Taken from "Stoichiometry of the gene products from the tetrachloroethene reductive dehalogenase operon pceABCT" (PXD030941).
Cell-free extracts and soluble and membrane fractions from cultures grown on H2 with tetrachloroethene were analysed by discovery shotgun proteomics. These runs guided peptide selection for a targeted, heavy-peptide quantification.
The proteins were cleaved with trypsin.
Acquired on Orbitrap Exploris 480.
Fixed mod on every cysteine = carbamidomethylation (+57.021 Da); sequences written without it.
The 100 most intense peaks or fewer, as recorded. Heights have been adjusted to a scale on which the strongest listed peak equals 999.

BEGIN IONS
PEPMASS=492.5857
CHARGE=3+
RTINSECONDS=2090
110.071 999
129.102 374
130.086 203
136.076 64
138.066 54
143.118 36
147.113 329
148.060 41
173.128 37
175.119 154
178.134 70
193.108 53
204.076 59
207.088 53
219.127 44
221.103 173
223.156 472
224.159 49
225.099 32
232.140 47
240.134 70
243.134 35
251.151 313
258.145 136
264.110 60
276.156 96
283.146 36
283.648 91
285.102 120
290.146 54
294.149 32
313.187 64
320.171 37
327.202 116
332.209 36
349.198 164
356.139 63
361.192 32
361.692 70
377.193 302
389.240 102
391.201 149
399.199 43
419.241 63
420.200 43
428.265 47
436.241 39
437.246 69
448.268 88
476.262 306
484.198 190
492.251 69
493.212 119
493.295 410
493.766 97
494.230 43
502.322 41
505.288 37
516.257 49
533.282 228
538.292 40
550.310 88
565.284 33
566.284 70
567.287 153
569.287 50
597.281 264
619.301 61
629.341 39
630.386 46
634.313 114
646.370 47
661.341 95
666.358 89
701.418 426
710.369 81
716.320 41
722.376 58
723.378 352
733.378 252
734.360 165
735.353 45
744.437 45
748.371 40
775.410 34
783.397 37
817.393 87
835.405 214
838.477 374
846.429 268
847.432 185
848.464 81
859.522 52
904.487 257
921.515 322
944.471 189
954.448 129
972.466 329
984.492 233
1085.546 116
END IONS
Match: RVYGGQSSHIPM[Oxidation]K [0.99]
PTMs: oxidation on M12; Formula: C63H102N20O19S; Calculated mass: 1474.7351 Da; Precursor mass error: +0.1 ppm; Measured neutral mass: 1474.735 Da; Residues whose order the peaks leave open: R1-Y3
Assignments: H immonium = 110.071 | y1-H2O = 129.102 | y1-NH3 = 130.086 | Y immonium = 136.076 | y1 = 147.113 | y2 = 294.149 | y3-CH4SO = 327.202 | y3 = 391.201 | y7-H2O 2+ = 399.199 | b3 = 419.241 | a4 = 448.268 | b4 = 476.262 | a5 = 505.288 | b5-NH3 = 516.257 | b5 = 533.282 | b6 = 661.341 | y6-H2O = 710.369 | b7 = 748.371 | b8-H2O = 817.393 | b8 = 835.405 | a9 = 944.471 | b9-H2O = 954.448 | b9 = 972.466 | b10 = 1085.546
Looks chimeric with: M[Oxidation]HAQILEK (2+, m/z 493.26): y2 = 276.156 | b2 = 285.102 | b3 = 356.139 | y3 = 389.240 | b4 = 484.198 | y4 = 502.322 | b5 = 597.281 | y5 = 630.386 | y6 = 701.418 | y7 = 838.477